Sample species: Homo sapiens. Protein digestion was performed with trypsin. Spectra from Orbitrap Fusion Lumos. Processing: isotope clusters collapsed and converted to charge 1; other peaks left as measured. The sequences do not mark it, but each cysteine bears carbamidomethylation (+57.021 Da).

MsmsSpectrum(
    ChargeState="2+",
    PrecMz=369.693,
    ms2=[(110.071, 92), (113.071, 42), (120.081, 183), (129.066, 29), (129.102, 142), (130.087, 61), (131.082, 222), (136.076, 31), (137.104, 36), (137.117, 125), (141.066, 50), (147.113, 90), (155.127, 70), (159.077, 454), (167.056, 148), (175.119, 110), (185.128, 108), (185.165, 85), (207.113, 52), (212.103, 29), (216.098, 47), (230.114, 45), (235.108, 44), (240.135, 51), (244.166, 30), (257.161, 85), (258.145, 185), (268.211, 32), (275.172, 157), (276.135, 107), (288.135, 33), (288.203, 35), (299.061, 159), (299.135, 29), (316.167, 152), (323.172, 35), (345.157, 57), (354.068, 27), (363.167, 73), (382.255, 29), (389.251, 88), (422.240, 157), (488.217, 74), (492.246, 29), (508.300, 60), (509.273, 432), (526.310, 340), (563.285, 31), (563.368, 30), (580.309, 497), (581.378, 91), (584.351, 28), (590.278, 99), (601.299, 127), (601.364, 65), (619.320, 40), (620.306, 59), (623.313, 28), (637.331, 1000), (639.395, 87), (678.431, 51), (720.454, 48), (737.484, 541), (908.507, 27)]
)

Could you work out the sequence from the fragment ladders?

Neutral precursor mass: 737.371 Da, from m/z 369.693 at charge 2+.

y ladder, read from the C-terminal end, beginning with water plus a proton (19.018):
y1 147.113: +128.095 = K
y2 275.172: +128.059 = Q
y3 422.240: +147.068 = F
y4 509.273: +87.033 = S
y5 580.309: +71.036 = A
y6 637.331: +57.022 = G
From: last y ion; to: whole peptide (MH+); difference: 101.05 = T

With a proton (1.007) as the starting point, the b ladder from the N-terminus reads:
b2 159.077: +158.070 = perhaps A + S, or G + T (order unknown)
b3 230.114: +71.037 = A

Matched peptide: TGASFQK. Calculated mass: 737.371 Da.

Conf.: 99%
Ions assigned: 147.11: y1+ | 275.17: y2+ | 422.24: y3+ | 509.27: y4+ | 580.31: y5+ | 637.33: y6+ | 159.08: b2+ | 230.11: b3+ | 129.10: y1-H2O+ | 130.09: y1-NH3+ | 257.16: y2-H2O+ | 258.15: y2-NH3+ | 492.25: y4-NH3+ | 563.29: y5-NH3+ | 619.32: y6-H2O+ | 620.31: y6-NH3+ | 141.07: b2-H2O+ | 212.10: b3-H2O+ | 299.14: b4-H2O+ | 131.08: a2+ | 129.07: int GA | 207.11: int SF-CO | 216.10: int GAS | 235.11: int SF | 276.14: int FQ | 345.16: int SFQ-H2O | 363.17: int SFQ | 120.08: imm F